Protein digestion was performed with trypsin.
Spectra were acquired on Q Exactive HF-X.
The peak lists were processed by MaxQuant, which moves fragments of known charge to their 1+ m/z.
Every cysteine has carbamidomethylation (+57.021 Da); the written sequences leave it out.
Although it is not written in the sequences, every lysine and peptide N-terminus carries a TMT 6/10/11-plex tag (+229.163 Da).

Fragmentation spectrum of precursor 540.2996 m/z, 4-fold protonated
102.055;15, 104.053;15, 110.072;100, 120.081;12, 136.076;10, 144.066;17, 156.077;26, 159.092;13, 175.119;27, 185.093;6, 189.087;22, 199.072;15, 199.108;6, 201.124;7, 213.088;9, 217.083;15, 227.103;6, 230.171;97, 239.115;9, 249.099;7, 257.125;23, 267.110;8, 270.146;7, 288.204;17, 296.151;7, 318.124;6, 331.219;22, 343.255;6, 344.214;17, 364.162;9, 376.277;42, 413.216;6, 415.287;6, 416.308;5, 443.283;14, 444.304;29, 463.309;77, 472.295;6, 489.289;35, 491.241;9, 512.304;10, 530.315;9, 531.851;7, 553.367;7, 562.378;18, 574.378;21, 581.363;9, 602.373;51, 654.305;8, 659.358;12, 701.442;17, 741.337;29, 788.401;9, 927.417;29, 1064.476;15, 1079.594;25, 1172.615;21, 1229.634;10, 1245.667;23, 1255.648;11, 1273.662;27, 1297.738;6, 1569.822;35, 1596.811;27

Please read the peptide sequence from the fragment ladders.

Precursor record: m/z 540.2996 | charge 4+ | neutral mass 2157.169 Da.

y series, read from the C-terminus, starting from water plus a proton (19.018):
y1 376.277: +357.259 = K(+229.16)
y2 463.309: +87.032 = S
y3 562.378: +99.069 = V
Step from the last y ion to MH+: 1595.80 = a gap that this step does not resolve

b series, read from the N-terminus, starting from a proton (1.007):
b1 344.214: +343.207 = N with the terminal +229.16
b2 443.283: +99.069 = V
b3 530.315: +87.032 = S
b4 659.358: +129.043 = E
b5 788.401: +129.043 = E
b(n) 1172.615: +384.214 = a gap that this step does not resolve
b(n) 1273.662: +101.047 = T
b(n) 1596.811: +323.149 = a gap that could be H + W
Remaining mass between the last b ion and MH+ - H2O: 543.36 = a gap that could be K(+229.16) + W

These singly charged ions give only part of the sequence: NVSEE[384.214 Da]T[323.149 Da]VSK.

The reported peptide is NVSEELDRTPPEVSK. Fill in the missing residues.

384.214 = LDR (calculated 384.212)
323.149 = PPE (calculated 323.148)
Whole peptide: calculated 2157.168 Da, measured 2157.169.

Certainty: very strong
Marked peaks:
102.055	imm E
230.171	tag ion
344.214	b1
376.277	y1
415.287	a2
443.283	b2
463.309	y2
512.304	b3-H2O
530.315	b3
562.378	y3
659.358	b4
788.401	b5
1079.594	precursor²⁺
1172.615	b8
1245.667	a9
1255.648	b9-H2O
1273.662	b9
1596.811	b12